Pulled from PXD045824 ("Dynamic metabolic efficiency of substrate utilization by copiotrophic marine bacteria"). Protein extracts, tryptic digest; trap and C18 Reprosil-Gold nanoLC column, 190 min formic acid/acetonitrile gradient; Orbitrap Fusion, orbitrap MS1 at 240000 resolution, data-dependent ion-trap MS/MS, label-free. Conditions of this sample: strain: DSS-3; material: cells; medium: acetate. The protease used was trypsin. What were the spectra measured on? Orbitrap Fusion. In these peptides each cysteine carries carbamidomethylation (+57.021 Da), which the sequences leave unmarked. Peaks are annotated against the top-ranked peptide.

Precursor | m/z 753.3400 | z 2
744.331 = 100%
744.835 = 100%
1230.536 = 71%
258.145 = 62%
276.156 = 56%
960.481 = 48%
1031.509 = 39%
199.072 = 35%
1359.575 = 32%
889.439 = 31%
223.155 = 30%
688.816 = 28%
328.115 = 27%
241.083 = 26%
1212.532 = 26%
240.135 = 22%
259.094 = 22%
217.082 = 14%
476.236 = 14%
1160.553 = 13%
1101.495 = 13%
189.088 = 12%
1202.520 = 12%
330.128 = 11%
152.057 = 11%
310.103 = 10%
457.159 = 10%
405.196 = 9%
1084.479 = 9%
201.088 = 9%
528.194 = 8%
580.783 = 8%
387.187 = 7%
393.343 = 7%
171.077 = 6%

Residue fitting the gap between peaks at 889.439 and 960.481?
They sit 71.042 apart, and that matches alanine (A) (residue mass 71.037).

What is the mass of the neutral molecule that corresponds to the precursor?
By the relation M = (m/z − 1.00728) × 2, M is 1504.665 Da.

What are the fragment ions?
276.156 is y2; 405.196 is y3; 476.236 is y4; 889.439 is y7; 960.481 is y8; 1031.509 is y9; 1160.553 is y10; 580.783 is y10²⁺; 688.816 is y12²⁺; 217.082 is b2; 1101.495 is b10; 1230.536 is b11; 1359.575 is b12; 258.145 is y2-H2O; 387.187 is y3-H2O; 199.072 is b2-H2O; 328.115 is b3-H2O; 457.159 is b4-H2O; 528.194 is b5-H2O; 1212.532 is b11-H2O; 189.088 is a2; 744.331 is parent-H2O²⁺; 744.835 is parent-NH3²⁺; 201.088 is int EA; 241.083 is int EE-H2O; 259.094 is int EE; 330.128 is int EEA

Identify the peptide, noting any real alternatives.
ESEEAAQREAEEK (firm)

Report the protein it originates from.
Translation initiation factor IF-2 (infB, Q5LWL4, Ruegeria pomeroyi), residues 88 to 100.

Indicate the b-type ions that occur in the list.
b2, b10, b11 and b12.

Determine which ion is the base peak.
The signal at m/z 744.331 corresponds to parent-H2O²⁺, namely the whole peptide after loss of water.

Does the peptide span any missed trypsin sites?
1 altogether: after R8.